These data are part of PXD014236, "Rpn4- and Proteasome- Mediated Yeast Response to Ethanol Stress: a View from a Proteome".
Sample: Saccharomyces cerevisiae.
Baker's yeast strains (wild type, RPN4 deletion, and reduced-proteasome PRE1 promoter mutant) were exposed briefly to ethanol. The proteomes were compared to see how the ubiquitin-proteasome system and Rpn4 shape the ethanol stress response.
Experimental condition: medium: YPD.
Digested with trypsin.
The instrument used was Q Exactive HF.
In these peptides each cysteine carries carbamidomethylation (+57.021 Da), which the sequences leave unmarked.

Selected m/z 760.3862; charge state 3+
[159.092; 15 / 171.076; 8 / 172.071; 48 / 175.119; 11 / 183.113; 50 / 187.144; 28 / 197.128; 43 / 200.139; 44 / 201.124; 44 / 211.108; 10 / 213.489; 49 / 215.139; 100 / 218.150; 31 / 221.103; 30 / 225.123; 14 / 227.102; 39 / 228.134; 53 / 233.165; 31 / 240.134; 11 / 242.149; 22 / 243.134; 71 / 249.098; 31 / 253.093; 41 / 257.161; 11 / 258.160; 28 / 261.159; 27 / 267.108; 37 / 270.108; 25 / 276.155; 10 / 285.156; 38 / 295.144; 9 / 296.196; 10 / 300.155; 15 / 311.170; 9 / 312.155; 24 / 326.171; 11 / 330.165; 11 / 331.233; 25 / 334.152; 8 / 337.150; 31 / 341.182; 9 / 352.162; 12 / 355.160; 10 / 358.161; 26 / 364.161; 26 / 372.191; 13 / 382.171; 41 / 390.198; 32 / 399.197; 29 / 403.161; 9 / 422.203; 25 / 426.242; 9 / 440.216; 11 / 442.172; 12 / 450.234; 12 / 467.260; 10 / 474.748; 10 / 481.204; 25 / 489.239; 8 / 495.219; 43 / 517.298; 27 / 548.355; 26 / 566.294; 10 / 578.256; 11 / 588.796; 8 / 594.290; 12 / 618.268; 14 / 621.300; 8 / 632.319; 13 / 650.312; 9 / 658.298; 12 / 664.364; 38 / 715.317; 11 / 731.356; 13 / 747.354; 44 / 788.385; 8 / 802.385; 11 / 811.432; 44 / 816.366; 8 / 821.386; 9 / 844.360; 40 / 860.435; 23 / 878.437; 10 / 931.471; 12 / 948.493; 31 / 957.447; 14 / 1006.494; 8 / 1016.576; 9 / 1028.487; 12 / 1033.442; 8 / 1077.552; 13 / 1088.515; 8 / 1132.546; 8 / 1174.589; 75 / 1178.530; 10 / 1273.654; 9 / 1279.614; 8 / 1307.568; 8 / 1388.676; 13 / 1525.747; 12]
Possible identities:
#1 LNGNIIEHDVPEHFFGELAK - confident
Mods: none; Chemical formula: C104H155N27O31; Mass error: -0.6 ppm; Backbone bonds with an ion: 13 of 19; Taxon: Saccharomyces cerevisiae
Labelled peaks: 218.150 -> y2 | 331.233 -> y3 | 517.298 -> y5 | 664.364 -> y6 | 811.432 -> y7 | 948.493 -> y8 | 474.748 -> y8 2+ | 1174.589 -> y10 | 1273.654 -> y11 | 1388.676 -> y12 | 1525.747 -> y13 | 228.134 -> b2 | 285.156 -> b3 | 399.197 -> b4 | 1006.494 -> b9 | 201.124 -> y2-NH3 | 931.471 -> y8-NH3 | 211.108 -> b2-NH3 | 382.171 -> b4-NH3 | 200.139 -> a2 | 257.161 -> a3 | 300.155 -> internal GEL | 312.155 -> internal DVP | 326.171 -> internal VPE | 352.162 -> internal HDV | 364.161 -> internal PEH | 481.204 -> internal EHDV | 495.219 -> internal IEHD | 658.298 -> internal PEHFF | 715.317 -> internal PEHFFG